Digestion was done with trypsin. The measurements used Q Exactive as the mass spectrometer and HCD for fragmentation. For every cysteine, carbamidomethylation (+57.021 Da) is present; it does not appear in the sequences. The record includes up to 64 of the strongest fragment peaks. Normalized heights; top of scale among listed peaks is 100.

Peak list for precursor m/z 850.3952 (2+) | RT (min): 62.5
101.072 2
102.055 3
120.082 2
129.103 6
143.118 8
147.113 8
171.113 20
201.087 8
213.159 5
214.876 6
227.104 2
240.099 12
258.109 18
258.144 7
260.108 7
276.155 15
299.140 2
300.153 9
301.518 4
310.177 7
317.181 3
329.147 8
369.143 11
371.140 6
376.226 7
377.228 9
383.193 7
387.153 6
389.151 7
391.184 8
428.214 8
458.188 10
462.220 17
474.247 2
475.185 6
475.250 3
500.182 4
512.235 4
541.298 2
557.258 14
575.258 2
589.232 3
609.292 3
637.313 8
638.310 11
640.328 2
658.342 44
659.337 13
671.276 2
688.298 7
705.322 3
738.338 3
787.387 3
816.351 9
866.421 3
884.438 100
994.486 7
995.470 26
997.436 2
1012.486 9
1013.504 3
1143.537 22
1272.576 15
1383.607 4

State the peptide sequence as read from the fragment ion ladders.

With m/z 850.3952 and charge 2+, the precursor has a neutral mass of 1698.776 Da.

y series (read from the C-terminus; start 19.018, water plus a proton):
y1 147.113: +128.095 = K
y2 276.155: +129.042 = E
y3 391.184: +115.029 = D
y4 462.220: +71.036 = A
y6 658.342: +196.122 = a gap, perhaps P + V
y7 787.387: +129.045 = E
y8 884.438: +97.051 = P
y9 1012.486: +128.048 = Q
y10 1143.537: +131.051 = M
y11 1272.576: +129.039 = E
From: last y ion; to: whole peptide (MH+); difference: 427.21 = an unassigned stretch

b ladder as read from the N-terminus, with a proton (1.007) as the base:
b2 171.113: +170.106 = a gap, perhaps A + V, or G + L/I
b3 300.153: +129.040 = E
b4 428.214: +128.061 = Q
b5 557.258: +129.044 = E
b6 688.298: +131.040 = M
b7 816.351: +128.053 = Q

These singly charged ions give only part of the sequence: <170.106>EQEMQPE<196.122>ADEK.

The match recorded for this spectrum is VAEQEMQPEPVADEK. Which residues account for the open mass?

170.106 Da is VA, whose residues add up to 170.106.
196.122 Da is PV, whose residues add up to 196.121.
Total: 1698.777 Da calculated, 1698.776 Da from the precursor.

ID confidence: almost certain, 99%
Fragment ions:
  101.07 Imm-Q
  102.06 Imm-E
  129.10 y1-H2O
  143.12 a2
  147.11 y1
  171.11 b2
  201.09 int. AE
  227.10 int. PE
  240.10 int. EQ-H2O
  258.11 int. EQ
  258.14 y2-H2O
  260.11 int. MQ
  276.16 y2
  300.15 b3
  329.15 int. AEQ
  369.14 int. EQE-H2O
  371.14 int. QEM-H2O
  383.19 int. PVAD
  387.15 int. EQE
  389.15 int. QEM
  391.18 y3
  428.21 b4
  458.19 int. AEQE
  462.22 y4
  512.24 int. PVADE
  557.26 b5
  609.29 int. PEPVAD
  640.33 y6-H2O
  658.34 y6
  671.28 b6-NH3
  688.30 b6
  787.39 y7
  816.35 b7
  866.42 y8-H2O
  884.44 y8
  994.49 y9-H2O
  995.47 y9-NH3
  1012.49 y9
  1143.54 y10
  1272.58 y11
  1383.61 y12-NH3